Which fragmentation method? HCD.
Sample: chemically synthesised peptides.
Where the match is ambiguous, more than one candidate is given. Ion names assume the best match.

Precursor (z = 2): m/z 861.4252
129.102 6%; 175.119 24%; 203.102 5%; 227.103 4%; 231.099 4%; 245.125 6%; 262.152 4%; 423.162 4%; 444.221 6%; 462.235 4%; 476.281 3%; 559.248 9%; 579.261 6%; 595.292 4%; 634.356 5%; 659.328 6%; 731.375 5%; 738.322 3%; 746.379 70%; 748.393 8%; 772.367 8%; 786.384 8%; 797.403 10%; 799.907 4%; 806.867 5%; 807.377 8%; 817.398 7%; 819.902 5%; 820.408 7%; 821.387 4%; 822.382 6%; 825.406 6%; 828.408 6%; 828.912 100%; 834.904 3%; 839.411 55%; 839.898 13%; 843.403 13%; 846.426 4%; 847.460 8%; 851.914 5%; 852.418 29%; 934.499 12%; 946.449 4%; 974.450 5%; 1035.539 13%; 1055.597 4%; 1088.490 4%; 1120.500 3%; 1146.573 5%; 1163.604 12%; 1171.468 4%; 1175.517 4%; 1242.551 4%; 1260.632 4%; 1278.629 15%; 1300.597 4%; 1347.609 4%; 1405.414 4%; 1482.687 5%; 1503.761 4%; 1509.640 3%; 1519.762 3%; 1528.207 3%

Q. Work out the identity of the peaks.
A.
m/z 175.12: y1
m/z 262.15: y2
m/z 476.28: y4
m/z 634.36: y6
m/z 748.39: y7
m/z 847.46: y8
m/z 934.50: y9
m/z 1035.54: y10
m/z 1163.60: y11
m/z 1278.63: y12
m/z 746.38: y14^2+
m/z 231.10: b2
m/z 444.22: b4
m/z 559.25: b5
m/z 974.45: b9
m/z 1088.49: b10
m/z 1175.52: b11
m/z 1347.61: b13
m/z 245.13: y2-NH3
m/z 731.38: y7-NH3
m/z 1146.57: y11-NH3
m/z 1260.63: y12-H2O
m/z 579.26: b11-H2O^2+
m/z 203.10: a2
m/z 852.42: precursor-H2O^2+

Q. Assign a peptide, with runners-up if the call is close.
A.
#1 TEGRDQTSVNSATLSR - very high